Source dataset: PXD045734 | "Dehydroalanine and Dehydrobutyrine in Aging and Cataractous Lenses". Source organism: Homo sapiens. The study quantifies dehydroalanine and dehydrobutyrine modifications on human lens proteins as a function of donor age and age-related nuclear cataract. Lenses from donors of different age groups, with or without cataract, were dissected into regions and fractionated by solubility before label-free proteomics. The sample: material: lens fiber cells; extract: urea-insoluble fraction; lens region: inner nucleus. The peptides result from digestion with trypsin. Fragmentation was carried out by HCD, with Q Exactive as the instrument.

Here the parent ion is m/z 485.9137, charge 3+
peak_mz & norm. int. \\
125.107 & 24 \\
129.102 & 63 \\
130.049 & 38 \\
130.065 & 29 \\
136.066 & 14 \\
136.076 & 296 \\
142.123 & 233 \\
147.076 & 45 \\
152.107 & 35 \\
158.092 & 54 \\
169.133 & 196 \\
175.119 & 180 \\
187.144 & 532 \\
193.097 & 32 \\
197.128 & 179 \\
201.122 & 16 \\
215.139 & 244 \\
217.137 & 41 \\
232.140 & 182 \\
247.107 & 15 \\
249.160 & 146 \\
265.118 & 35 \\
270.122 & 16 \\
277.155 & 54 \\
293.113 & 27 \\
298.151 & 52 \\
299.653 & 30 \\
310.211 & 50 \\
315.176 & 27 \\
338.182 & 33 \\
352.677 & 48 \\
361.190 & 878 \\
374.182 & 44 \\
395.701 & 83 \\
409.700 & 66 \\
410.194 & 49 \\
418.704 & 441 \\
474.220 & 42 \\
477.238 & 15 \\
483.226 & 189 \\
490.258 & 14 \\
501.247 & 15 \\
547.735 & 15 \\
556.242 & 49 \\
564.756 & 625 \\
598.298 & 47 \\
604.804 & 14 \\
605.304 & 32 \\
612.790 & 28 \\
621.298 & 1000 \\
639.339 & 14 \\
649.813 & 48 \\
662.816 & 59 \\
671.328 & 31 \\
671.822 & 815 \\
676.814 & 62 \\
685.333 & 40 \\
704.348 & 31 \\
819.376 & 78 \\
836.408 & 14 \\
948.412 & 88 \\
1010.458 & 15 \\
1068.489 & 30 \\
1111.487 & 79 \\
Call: ITLYEDRGFQ[Deamidated]GR
Reliability: very likely, 90%
Alternative assignments: nothing close
Formula: C64H98N18O21; Precursor error: +2.7 ppm; Matched intensity: 71%; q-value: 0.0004; From protein: Gamma-crystallin D (CRYGD, P07320); Taxon: Homo sapiens; Observed mass: 1454.719 Da; Stretches of unproven order: D6-Q10
Fragment ions: 175.119 [y1], 232.140 [y2], 836.408 [y7], 418.704 [y7++], 483.226 [y8++], 564.756 [y9++], 621.298 [y10++], 671.822 [y11++], 215.139 [b2], 158.092 [y1-NH3], 704.348 [y6-NH3], 352.677 [y6-NH3++], 819.376 [y7-NH3], 409.700 [y7-H2O++], 410.194 [y7-NH3++], 948.412 [y8-NH3], 474.220 [y8-H2O++], 1111.487 [y9-NH3], 556.242 [y9-NH3++], 662.816 [y11-H2O++], 197.128 [b2-H2O], 310.211 [b3-H2O], 187.144 [a2], 249.160 [int(LY-CO)], 265.118 [int(YE-CO)], 277.155 [int(LY)], 293.113 [int(YE)], 136.076 [immonium Y]